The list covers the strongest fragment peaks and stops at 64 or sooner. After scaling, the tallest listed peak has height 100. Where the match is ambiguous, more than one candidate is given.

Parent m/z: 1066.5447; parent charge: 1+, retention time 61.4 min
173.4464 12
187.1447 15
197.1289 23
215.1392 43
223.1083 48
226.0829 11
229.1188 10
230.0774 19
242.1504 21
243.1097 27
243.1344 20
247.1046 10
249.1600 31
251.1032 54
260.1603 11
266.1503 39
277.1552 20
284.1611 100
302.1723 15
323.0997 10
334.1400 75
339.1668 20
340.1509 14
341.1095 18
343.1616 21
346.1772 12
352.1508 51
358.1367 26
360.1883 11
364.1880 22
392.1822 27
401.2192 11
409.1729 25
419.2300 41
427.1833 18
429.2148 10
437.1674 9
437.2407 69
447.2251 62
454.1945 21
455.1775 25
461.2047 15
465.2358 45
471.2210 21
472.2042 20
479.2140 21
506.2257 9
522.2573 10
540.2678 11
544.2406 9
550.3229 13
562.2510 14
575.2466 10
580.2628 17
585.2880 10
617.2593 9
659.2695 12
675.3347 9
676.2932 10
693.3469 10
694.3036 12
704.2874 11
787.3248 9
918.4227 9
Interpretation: ITSYIDNQI, 0.99
Mods: none
Monoisotopic mass: 1065.5342 Da
Share of listed intensity explained: 25%
Bond coverage: 5 of 8
From protein: All-trans retinoic acid-induced differentiation factor (ATRAID, Q6UW56)
Residues: 140-148
Taxon: Homo sapiens
Order taken from the database: I1-T2, I5-D6, Q8-I9
Assigned peaks: a2 at 187.1447, b2 at 215.1392, y2-H2O at 242.1504, y2 at 260.1603, b3 at 302.1723, a4 at 437.2407, b4-H2O at 447.2251, b4 at 465.2358, y4-H2O at 471.2210, y4-NH3 at 472.2042, y5-NH3 at 585.2880, b6-H2O at 675.3347, b6 at 693.3469, b8-NH3 at 918.4227

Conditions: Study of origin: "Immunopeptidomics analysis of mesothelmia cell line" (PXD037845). Species: Homo sapiens. Protease digestion: not performed. Recorded on Orbitrap Fusion.